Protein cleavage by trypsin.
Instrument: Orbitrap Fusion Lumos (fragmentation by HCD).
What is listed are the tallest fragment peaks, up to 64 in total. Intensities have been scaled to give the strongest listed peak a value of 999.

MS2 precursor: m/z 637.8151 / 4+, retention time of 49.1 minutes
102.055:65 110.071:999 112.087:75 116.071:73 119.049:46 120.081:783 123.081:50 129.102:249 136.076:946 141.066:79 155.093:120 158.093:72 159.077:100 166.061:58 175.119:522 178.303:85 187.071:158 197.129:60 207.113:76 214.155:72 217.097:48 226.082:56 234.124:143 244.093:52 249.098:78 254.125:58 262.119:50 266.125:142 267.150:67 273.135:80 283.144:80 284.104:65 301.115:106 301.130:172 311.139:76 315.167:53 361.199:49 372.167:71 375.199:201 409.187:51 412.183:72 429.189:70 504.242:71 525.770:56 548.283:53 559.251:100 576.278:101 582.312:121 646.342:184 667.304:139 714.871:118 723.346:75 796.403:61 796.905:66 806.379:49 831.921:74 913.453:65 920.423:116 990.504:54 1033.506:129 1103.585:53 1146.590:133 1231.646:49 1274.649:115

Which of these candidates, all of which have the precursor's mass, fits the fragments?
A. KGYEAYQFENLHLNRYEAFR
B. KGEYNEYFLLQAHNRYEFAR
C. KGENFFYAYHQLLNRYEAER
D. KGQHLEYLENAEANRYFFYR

Best fit: C

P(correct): 99%
Marked peaks: 102.055 [immonium E]; 110.071 [immonium H]; 112.087 [immonium R-NH3]; 120.081 [immonium F]; 136.076 [immonium Y]; 158.093 [y1-NH3]; 159.077 [int. GE-CO]; 175.119 [y1]; 187.071 [int. GE]; 226.082 [int. EN-H2O]; 234.124 [int. NF-CO]; 244.093 [int. EN]; 262.119 [int. NF]; 266.125 [int. HQ]; 273.135 [int. YH-CO]; 283.144 [int. FY-CO]; 301.115 [int. GEN]; 301.130 [int. YH]; 311.139 [int. FY]; 315.167 [b3]; 372.167 [int. AYH]; 375.199 [y3]; 409.187 [int. NFF]; 412.183 [b4-NH3]; 429.189 [int. YHQ]; 504.242 [y4]; 525.770 [y8^2+]; 548.283 [a5]; 559.251 [b5-NH3]; 576.278 [b5]; 582.312 [y9^2+]; 646.342 [y10^2+]; 667.304 [y5]; 714.871 [y11^2+]; 723.346 [b6]; 796.403 [y12^2+]; 796.905 [y12^2+ M+1]; 806.379 [y6-NH3]; 831.921 [y13^2+]; 913.453 [y14^2+]; 920.423 [y7-NH3]; 1033.506 [y8-NH3]; 1146.590 [y9-NH3]; 1274.649 [y10-NH3]